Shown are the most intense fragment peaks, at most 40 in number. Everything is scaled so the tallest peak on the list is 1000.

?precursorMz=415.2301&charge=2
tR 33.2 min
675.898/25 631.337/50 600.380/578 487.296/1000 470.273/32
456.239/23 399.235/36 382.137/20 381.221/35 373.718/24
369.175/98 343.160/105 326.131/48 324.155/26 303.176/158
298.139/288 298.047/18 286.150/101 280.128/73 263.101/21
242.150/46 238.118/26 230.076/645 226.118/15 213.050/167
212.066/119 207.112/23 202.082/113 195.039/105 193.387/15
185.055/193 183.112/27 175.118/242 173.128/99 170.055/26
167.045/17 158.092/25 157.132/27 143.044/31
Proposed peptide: DNLALQR
How sure: 0.95
Modified residues: none | Molecular formula: C34H60N12O12 | Calculated mass: 828.4454 Da | Intensity explained: 72% | Cleavages seen: 4 of 6 | Observed mass: 828.446 Da
Peaks accounted for:
675.898/25(?) 631.337/50(?) 600.380/578(y(5)) 487.296/1000(y(4)) 470.273/32(y(4)-NH3)
456.239/23(?) 399.235/36(y(3)-NH3) 382.137/20(?) 381.221/35(?) 373.718/24(?)
369.175/98(?) 343.160/105(b(3)) 326.131/48(b(3)-NH3) 324.155/26(?) 303.176/158(y(2))
298.139/288(?) 298.047/18(?) 286.150/101(y(2)-NH3) 280.128/73(?) 263.101/21(?)
242.150/46(LQ internal) 238.118/26(?) 230.076/645(b(2)) 226.118/15(?) 213.050/167(b(2)-NH3)
212.066/119(b(2)-H2O) 207.112/23(?) 202.082/113(a(2)) 195.039/105(?) 193.387/15(?)
185.055/193(?) 183.112/27(?) 175.118/242(y(1)) 173.128/99(?) 170.055/26(?)
167.045/17(?) 158.092/25(y(1)-NH3) 157.132/27(?) 143.044/31(?)

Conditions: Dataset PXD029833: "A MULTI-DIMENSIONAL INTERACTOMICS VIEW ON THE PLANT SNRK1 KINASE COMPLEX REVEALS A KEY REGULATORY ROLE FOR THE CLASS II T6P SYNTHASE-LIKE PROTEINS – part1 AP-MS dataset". Species: Arabidopsis thaliana. The protease here was trypsin.